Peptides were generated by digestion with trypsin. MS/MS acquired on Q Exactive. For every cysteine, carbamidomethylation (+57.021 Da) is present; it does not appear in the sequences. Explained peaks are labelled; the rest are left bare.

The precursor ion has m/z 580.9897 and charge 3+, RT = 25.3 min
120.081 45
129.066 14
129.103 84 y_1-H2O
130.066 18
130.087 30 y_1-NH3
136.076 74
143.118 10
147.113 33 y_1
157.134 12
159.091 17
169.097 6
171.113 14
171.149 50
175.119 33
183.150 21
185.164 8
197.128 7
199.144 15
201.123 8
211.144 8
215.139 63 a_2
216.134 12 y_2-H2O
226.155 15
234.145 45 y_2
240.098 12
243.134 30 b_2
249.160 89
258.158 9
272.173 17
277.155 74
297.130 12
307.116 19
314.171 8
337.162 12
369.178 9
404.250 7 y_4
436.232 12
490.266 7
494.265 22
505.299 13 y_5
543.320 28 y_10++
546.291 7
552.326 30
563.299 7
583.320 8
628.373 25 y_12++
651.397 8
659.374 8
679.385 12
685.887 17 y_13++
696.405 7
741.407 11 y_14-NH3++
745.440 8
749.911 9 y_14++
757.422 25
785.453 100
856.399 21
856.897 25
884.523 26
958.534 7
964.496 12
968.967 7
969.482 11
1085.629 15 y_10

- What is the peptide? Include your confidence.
  IEQN(deam)GLPDRLVTGLSK, 99%

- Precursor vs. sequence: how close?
  With a calculated m/z of 580.9879, the error comes to +3.2 ppm.

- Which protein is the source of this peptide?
  Transcriptional regulator, MarR family (NITMOv2_3818, A0A0K2GGW6), residues 7 to 22.